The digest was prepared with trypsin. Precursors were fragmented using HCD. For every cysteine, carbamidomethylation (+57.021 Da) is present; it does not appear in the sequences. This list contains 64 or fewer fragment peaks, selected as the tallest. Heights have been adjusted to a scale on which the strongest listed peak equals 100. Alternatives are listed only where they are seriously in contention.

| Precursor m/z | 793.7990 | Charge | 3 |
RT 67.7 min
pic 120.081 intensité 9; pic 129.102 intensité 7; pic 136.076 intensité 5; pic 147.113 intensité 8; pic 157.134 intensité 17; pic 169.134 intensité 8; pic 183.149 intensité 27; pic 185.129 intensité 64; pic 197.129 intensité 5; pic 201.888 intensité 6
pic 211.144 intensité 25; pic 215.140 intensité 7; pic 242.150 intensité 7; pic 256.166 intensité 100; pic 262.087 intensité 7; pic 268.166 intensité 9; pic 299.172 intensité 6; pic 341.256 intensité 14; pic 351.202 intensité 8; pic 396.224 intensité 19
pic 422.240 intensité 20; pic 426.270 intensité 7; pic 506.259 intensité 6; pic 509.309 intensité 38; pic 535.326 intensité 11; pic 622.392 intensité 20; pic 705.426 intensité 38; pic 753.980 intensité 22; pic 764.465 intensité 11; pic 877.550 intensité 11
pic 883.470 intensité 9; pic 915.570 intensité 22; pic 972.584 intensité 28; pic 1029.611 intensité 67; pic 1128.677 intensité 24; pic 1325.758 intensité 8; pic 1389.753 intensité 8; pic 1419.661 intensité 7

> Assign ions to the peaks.
  147.113 y1+ +K
  351.202 y3+ +GF
  422.240 y4+ +A
  535.326 y5+ +L
  268.166 y5++
  705.426 y7+ +GL
  915.570 y9+ +PI
  972.584 y10+ +G
  1029.611 y11+ +G
  1128.677 y12+ +V
  1389.753 y15+ +GGM(+15.99)
  185.129 b2+ +LA
  256.166 b3+ +A
  764.465 b9+
  877.550 b10+ +L
  129.102 y1-H2O+
  1325.758 y15-CH4SO+
  157.134 a2+
  169.134 int PV-CO
  183.149 int LP-CO
  197.129 int PV
  211.144 int LP
  242.150 int GAL
  262.087 int GGM(+15.99)
  299.172 int VAGA
  396.224 int PVAGA
  509.309 int PVAGAL
  120.081 immonium F

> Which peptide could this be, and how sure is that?
LAALPVAGALIGGM(+15.99)VGGPIGLLAGFK (prob. 0.99)

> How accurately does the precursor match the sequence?
The expected m/z is 793.7993, making the error -0.3 ppm.

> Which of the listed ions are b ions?
b2, b3, b9 and b10.